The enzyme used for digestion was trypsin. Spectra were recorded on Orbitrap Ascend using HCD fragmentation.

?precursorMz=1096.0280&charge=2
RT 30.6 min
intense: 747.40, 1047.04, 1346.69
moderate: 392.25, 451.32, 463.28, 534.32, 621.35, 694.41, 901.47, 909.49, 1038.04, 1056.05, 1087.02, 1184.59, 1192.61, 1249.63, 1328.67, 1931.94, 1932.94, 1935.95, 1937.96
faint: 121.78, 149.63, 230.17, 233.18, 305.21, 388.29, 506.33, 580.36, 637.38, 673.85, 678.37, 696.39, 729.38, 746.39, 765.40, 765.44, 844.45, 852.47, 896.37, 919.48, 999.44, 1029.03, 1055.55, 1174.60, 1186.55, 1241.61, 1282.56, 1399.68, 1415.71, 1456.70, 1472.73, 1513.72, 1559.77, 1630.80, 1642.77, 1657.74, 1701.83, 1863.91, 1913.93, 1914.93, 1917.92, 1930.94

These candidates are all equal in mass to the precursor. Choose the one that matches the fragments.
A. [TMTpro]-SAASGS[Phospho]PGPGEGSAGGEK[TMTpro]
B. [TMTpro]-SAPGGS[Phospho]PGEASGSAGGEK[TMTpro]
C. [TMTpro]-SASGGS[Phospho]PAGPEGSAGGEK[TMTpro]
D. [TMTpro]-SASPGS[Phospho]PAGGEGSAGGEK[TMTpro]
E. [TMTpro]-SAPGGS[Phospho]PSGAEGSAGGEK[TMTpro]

A ([TMTpro]-SAASGS[Phospho]PGPGEGSAGGEK[TMTpro]).

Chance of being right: 99%
Peak assignments: 451.32 [y1], 580.36 [y2], 637.38 [y3], 694.41 [y4], 765.44 [y5], 852.47 [y6], 909.49 [y7], 1192.61 [y10], 1249.63 [y11], 1346.69 [y12], 673.85 [y12(2+)], 1657.74 [y15], 392.25 [b1], 463.28 [b2], 534.32 [b3], 621.35 [b4], 678.37 [b5], 999.44 [b8], 1282.56 [b11], 1174.60 [y10-18], 1328.67 [y12-18], 1415.71 [y13-98], 1472.73 [y14-98], 1559.77 [y15-98], 1630.80 [y16-98], 1701.83 [y17-98], 747.40 [b6-98], 844.45 [b7-98], 901.47 [b8-98], 1055.55 [b10-98], 1184.59 [b11-98], 1241.61 [b12-98], 1399.68 [b14-98], 1456.70 [b15-98], 1513.72 [b16-98], 1642.77 [b17-98], 506.33 [a3], 1047.04 [p-98(2+)], 1087.02 [p-18(2+)], 305.21 [tag ion]